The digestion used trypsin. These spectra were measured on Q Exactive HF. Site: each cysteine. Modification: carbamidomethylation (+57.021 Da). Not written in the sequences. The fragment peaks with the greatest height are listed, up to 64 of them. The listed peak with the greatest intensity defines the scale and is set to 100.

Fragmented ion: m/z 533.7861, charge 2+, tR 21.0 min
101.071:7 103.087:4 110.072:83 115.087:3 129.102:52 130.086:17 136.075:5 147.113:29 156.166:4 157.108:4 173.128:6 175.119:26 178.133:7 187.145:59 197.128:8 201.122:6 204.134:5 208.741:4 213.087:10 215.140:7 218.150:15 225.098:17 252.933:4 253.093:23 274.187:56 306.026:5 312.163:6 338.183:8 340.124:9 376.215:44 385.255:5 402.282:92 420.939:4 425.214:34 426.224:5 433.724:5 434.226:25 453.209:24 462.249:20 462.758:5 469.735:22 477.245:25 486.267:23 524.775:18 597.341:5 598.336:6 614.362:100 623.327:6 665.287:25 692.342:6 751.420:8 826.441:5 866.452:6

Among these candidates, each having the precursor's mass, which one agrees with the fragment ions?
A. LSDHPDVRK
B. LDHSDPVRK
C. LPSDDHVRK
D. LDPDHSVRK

Answer: A
Per candidate, the matched b and y ions number 11 for A, 6 for B, 4 for C and 4 for D.

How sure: 99%
Ion assignments: 147.113: y1+; 402.282: y3+; 614.362: y5+; 751.420: y6+; 376.215: y6++; 866.452: y7+; 433.724: y7++; 477.245: y8++; 201.122: b2+; 453.209: b4+; 665.287: b6+; 129.102: y1-H2O+; 130.086: y1-NH3+; 385.255: y3-NH3+; 597.341: y5-NH3+; 425.214: y7-NH3++; 173.128: a2+; 524.775: prec-H2O++; 213.087: internal PD; 225.098: internal DH-CO; 253.093: internal DH; 340.124: internal SDH; 110.072: Imm-H